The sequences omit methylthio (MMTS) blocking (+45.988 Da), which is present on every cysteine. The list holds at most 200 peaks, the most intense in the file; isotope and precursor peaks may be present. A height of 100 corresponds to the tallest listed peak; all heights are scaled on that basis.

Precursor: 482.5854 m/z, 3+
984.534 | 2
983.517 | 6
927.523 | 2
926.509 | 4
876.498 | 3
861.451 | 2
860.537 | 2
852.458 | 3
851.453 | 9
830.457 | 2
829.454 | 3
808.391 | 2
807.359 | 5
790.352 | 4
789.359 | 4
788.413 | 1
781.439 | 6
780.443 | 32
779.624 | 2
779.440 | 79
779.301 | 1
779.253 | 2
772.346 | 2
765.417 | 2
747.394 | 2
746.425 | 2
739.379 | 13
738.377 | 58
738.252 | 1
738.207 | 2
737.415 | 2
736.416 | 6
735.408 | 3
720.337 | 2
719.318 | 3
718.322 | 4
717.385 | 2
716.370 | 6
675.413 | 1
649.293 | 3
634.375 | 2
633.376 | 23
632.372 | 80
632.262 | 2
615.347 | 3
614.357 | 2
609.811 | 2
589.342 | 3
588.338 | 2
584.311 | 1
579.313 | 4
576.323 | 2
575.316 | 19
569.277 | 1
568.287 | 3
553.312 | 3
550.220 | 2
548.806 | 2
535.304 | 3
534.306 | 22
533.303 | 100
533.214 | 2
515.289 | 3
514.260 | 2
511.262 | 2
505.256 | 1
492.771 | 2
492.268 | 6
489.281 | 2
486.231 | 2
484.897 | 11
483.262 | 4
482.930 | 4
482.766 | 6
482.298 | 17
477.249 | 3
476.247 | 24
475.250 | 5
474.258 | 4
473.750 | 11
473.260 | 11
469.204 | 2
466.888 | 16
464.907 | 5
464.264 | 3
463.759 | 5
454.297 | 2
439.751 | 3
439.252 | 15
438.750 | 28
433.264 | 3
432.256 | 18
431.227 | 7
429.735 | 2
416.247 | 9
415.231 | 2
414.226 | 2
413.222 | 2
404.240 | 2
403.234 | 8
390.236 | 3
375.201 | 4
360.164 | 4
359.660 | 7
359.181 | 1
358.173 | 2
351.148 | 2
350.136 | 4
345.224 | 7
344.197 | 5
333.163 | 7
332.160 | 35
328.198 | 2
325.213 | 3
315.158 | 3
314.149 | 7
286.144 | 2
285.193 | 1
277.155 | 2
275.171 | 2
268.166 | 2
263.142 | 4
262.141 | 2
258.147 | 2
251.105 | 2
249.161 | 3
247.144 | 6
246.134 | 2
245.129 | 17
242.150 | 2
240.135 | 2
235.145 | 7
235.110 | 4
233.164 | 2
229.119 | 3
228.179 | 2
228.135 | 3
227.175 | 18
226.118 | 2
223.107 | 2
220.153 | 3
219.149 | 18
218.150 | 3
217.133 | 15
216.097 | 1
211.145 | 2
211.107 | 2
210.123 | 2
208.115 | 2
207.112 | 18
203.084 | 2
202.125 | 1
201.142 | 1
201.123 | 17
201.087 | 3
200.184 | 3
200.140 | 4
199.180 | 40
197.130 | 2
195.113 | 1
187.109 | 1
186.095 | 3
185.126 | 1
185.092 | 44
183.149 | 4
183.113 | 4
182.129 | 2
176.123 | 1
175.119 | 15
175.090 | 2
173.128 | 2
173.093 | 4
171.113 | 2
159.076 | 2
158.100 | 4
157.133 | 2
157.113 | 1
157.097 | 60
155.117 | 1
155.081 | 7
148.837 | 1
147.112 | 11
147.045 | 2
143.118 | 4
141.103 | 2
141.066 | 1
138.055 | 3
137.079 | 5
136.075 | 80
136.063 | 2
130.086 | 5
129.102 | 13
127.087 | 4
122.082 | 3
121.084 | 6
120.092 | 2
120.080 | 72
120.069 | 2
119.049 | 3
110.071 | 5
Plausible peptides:
1. YADLGPLYHPTAK | confident, 99%
Elemental formula: C68H100N16O19; Bonds covered: 10 of 12; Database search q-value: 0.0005; Stretches of unproven order: Y1-A2, P10-T11
Identified fragments: y1 (147.112), y2 (218.150), y4 (416.247), y5 (553.312), y5 2+ (277.155), y6 (716.370), y7 (829.454), y7 2+ (415.231), y8 (926.509), y8 2+ (463.759), y9 (983.517), y9 2+ (492.268), y10 2+ (548.806), b2 (235.110), b3 (350.136), y1-H2O (129.102), y1-NH3 (130.086), y2-H2O (200.140), y2-NH3 (201.123), a2 (207.112), imm. H (110.071), imm. Y (136.075), imm. Y 13C (137.079), y2-NH3 13C (202.125), a2 13C (208.115), y8 2+ 13C (464.264), y9 2+ 13C (492.771), y7 13C (830.457)

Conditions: Digestion enzyme: trypsin. Measured on Orbitrap Exploris 480 (HCD).